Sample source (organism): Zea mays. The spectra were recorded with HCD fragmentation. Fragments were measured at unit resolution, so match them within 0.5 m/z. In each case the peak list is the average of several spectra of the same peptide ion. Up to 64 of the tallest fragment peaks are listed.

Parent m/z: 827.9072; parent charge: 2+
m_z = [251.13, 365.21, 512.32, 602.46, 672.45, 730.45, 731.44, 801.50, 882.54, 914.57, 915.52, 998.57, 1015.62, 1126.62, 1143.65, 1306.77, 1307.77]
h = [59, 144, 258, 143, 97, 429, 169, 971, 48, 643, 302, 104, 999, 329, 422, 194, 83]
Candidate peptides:
1. FSNYQTLAEQQTPK, probability 90%
Modifications: none; Monoisotopic mass: 1653.7999 Da; Explained intensity: 91%; Order not shown by the fragments: F1-N3, E9-K14
Fragment assignments: 512.32 b4, 730.45 y6, 731.44 y6 isotope, 801.50 y7, 914.57 y8, 915.52 y8 isotope, 998.57 y9-NH3, 1015.62 y9, 1126.62 y10-NH3, 1143.65 y10, 1306.77 y11, 1307.77 y11 isotope